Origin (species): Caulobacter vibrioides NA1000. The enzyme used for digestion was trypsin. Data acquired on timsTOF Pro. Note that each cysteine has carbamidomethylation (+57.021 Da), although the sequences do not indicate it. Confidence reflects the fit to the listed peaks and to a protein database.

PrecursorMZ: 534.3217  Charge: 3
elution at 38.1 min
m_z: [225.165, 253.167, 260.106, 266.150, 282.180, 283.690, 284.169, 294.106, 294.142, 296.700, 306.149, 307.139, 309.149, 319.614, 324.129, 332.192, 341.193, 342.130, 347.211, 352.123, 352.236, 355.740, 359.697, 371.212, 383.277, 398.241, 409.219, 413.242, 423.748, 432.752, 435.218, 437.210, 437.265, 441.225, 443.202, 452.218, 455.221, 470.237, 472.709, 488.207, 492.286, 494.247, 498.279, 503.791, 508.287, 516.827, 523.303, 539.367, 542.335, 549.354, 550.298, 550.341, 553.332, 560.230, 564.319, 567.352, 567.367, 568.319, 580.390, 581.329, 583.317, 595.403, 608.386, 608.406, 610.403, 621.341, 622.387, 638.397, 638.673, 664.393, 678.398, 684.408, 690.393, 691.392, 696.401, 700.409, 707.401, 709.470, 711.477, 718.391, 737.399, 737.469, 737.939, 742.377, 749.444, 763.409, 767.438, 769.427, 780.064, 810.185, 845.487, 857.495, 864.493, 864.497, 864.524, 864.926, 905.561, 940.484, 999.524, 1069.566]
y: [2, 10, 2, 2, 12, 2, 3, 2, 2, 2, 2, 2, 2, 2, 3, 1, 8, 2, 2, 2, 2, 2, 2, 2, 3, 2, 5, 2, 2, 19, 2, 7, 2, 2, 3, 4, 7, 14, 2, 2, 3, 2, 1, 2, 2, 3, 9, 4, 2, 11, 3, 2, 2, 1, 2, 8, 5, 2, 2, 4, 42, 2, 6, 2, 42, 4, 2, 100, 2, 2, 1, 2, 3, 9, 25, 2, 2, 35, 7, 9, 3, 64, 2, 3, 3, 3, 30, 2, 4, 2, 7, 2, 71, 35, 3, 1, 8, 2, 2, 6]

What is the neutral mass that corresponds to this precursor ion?
The neutral mass is 1599.943 Da, from (m/z − 1.00728) × 3.

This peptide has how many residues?
A total of 15 residues.

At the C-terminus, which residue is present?
Lysine, written K.

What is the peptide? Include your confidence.
LRLPSAVPALLEGHK [very high, 99%]

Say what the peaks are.
638.397  b6
864.493  y8
737.469  b7
583.317  y5
610.403  a6
709.470  a7
767.438  y7
696.401  y6
432.752  y8^2+
470.237  y4
282.180  internal PAL
549.354  b5-18
253.167  b2-17
341.193  y3
905.561  b9
567.367  b5
452.218  y4-18
581.329  internal PALLEG
539.367  a5
383.277  b3
284.169  y2
749.444  y7-18
324.129  internal EGH
550.341  b5-17
423.748  y8-18^2+
413.242  internal LLEG
678.398  y6-18

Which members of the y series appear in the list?
y2, y3, y4, y5, y6, y7 and y8.

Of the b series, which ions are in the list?
b3, b5, b6, b7 and b9.